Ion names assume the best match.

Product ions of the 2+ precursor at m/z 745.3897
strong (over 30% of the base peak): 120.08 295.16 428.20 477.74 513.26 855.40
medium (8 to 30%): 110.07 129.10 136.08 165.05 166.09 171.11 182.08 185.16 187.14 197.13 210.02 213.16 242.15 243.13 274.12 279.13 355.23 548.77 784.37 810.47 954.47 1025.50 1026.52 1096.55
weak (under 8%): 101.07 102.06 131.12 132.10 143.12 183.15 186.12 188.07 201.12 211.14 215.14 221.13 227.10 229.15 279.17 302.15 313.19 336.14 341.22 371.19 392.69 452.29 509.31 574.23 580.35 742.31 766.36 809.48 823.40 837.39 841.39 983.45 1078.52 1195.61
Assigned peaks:
- 136.08: immonium Y
- 182.08: y1
- 242.15: int. AVA
- 274.12: b2
- 295.16: y2
- 313.19: int. AVAA
- 341.22: int. VAAV
- 355.23: int. LAVA
- 452.29: int. PLAVA
- 574.23: b6
- 766.36: b8-H2O
- 784.37: b8
- 837.39: b9-H2O
- 855.40: b9
- 954.47: b10
- 1025.50: b11
- 1096.55: b12
- 1195.61: b13
Rank 1: LC(cam)GDAGPLAVAAVLY (99%)
Modifications: carbamidomethylation on C2 | Chemical formula: C67H108N16O20S | Monoisotopic mass: 1488.7647 Da | Error: +0.1 ppm | Explained intensity: 31% | Bonds covered: 9 of 14 | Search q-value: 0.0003 | Source protein: Glutathione S-transferase LANCL1 (LANCL1, O43813) | Location: 107-121 | Observed mass: 1488.765 Da | Order not shown by the fragments: L1-C2, G3-G6, P7-L8

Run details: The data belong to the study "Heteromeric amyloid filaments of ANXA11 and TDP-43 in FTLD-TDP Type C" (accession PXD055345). The sample was prepared from Homo sapiens. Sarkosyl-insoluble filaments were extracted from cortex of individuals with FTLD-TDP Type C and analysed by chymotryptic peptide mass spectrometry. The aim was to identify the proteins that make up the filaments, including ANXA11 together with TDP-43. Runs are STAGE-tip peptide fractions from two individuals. Sample conditions: material: prefrontal cortex, sarkosyl-insoluble filament extract; clinical group: FTLD-TDP type C; extract: sarkosyl-insoluble, chymotrypsin digest; fraction: 1. Protease used: chymotrypsin. Measured on Q Exactive Plus (HCD).